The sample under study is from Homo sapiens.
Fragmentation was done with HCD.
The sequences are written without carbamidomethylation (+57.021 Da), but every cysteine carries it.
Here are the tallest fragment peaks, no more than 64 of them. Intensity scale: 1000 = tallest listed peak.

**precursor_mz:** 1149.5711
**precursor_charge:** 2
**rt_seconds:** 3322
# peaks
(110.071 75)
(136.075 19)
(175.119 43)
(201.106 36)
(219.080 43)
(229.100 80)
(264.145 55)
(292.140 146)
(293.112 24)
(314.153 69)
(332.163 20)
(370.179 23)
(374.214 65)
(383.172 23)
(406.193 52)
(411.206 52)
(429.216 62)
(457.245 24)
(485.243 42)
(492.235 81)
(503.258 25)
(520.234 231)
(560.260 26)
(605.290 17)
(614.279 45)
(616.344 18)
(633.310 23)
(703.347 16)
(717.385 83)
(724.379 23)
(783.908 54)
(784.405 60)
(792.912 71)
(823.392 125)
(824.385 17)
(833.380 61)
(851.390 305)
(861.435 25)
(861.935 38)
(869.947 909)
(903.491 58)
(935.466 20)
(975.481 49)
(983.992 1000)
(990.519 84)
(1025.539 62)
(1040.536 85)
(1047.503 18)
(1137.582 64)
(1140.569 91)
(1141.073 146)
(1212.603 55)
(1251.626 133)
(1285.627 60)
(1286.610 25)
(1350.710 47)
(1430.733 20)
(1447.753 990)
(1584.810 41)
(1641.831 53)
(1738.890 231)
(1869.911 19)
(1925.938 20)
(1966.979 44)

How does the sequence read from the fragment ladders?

A neutral mass of 2297.128 Da follows from the precursor at m/z 1149.5711 with charge 2+.

y ions in order from the C-terminus, measured from water plus a proton (19.018):
y1 175.119: +156.101 = R
y3 374.214: +199.095 = possibly A + Q (order not shown)
y4 503.258: +129.044 = E
y5 616.344: +113.086 = L/I
y6 717.385: +101.041 = T
y8 903.491: +186.106 = possibly S + V (order not shown)
y9 990.519: +87.028 = S
y10 1137.582: +147.063 = F
y11 1251.626: +114.044 = N
y12 1350.710: +99.084 = V
y13 1447.753: +97.043 = P
y14 1584.810: +137.057 = H
y15 1641.831: +57.021 = G
y16 1738.890: +97.059 = P
y17 1869.911: +131.021 = M
y18 1966.979: +97.068 = P
From the final y ion to the full peptide (MH+): 331.16 = a stretch of undetermined residues

b-ion series, N-terminus onward, starting at 1.007 (a proton):
b2 219.080: +218.073 = possibly A + M(+15.99), or M + S (order not shown)
b3 332.163: +113.083 = L/I
b4 429.216: +97.053 = P
b5 560.260: +131.044 = M
b? 851.390: +291.130 = possibly Q + Y (order not shown)
b? 1047.503: +196.113 = possibly P + V (order not shown)

Partial sequence: <gap 218.073>LPMPGHPVNFS<gap 186.106>TLE<gap 199.095>R. Mass does not tell L from I, so L stands for either.

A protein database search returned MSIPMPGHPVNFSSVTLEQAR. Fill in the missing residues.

The gap of 218.073 is MS, calculated 218.073.
The gap of 186.106 is SV, calculated 186.100.
The gap of 199.095 is QA, calculated 199.096.
Its calculated mass is 2297.130 Da, and the precursor gives 2297.128.

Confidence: secure
Labelled peaks: 110.071 is immonium H; 175.119 is y1; 201.106 is int. PM-CO; 219.080 is b2; 229.100 is int. PM; 292.140 is int. PGH; 314.153 is b3-H2O; 332.163 is b3; 374.214 is y3; 383.172 is int. PMPG; 411.206 is b4-H2O; 429.216 is b4; 485.243 is y4-H2O; 503.258 is y4; 520.234 is int. PMPGH; 560.260 is b5; 616.344 is y5; 717.385 is y6; 724.379 is y13^2; 783.908 is y14-H2O^2; 784.405 is y14-NH3^2; 792.912 is y14^2; 823.392 is a8; 833.380 is b8-H2O; 851.390 is b8; 861.435 is y16-NH3^2; 861.935 is y16-NH3^2 M+1; 869.947 is y16^2; 903.491 is y8; 935.466 is y17^2; 975.481 is y18-NH3^2; 983.992 is y18^2; 990.519 is y9; 1040.536 is y19^2; 1047.503 is b10; 1137.582 is y10; 1140.569 is parent-H2O^2; 1141.073 is parent-H2O^2 M+1; 1251.626 is y11; 1350.710 is y12; 1430.733 is y13-NH3; 1447.753 is y13; 1584.810 is y14; 1641.831 is y15; 1738.890 is y16; 1869.911 is y17; 1966.979 is y18